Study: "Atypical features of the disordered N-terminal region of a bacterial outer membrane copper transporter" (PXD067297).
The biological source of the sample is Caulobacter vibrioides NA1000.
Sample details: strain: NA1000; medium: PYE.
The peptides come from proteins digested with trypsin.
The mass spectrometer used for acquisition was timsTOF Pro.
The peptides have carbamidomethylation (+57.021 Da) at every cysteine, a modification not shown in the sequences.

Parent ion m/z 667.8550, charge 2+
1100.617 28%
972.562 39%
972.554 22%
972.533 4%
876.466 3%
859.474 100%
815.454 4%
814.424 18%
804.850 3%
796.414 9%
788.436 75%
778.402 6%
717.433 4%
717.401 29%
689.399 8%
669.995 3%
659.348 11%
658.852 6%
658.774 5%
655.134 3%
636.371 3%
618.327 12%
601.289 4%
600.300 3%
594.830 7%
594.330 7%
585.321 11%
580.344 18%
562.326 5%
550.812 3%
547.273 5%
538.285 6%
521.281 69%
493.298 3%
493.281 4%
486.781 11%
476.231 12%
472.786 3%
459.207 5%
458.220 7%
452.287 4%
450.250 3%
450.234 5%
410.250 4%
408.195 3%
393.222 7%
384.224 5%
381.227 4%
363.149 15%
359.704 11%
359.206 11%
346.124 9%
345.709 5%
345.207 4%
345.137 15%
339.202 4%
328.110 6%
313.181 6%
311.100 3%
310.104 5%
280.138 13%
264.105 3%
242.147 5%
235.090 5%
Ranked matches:
1) AHAIQPVAALQSE, probability 99%
Modifications: none; Intensity explained: 80%; Cleavages seen: 10 of 12; Protein: Aldo/keto reductase family protein (CCNA_03097, A0A0H3CCD3); Location: 170-182; Precursor neutral mass: 1333.695 Da; Termini: one end was not made by the enzyme
Peak labels:
1100.617 28% b11
972.562 39% b10
972.554 22% ?
972.533 4% ?
876.466 3% ?
859.474 100% b9
815.454 4% ?
814.424 18% y8
804.850 3% ?
796.414 9% y8-H2O
788.436 75% b8
778.402 6% ?
717.433 4% ?
717.401 29% b7
689.399 8% ?
669.995 3% ?
659.348 11% p-NH3++
658.852 6% p-H2O++
658.774 5% ?
655.134 3% ?
636.371 3% ?
618.327 12% b6
601.289 4% y6-NH3
600.300 3% y6-H2O
594.830 7% b12++ 13C
594.330 7% b12++
585.321 11% b12-H2O++
580.344 18% internal PVAALQ
562.326 5% ?
550.812 3% b11++
547.273 5% y5
538.285 6% ?
521.281 69% b5
493.298 3% ?
493.281 4% a5
486.781 11% b10++
476.231 12% y4
472.786 3% ?
459.207 5% y4-NH3
458.220 7% y4-H2O
452.287 4% internal PVAAL
450.250 3% ?
450.234 5% ?
410.250 4% ?
408.195 3% ?
393.222 7% b4
384.224 5% internal AALQ
381.227 4% ?
363.149 15% y3
359.704 11% ?
359.206 11% b7++
346.124 9% y3-NH3
345.709 5% ?
345.207 4% ?
345.137 15% y3-H2O
339.202 4% internal IQP
328.110 6% ?
313.181 6% ?
311.100 3% ?
310.104 5% ?
280.138 13% b3
264.105 3% ?
242.147 5% internal IQ
235.090 5% y2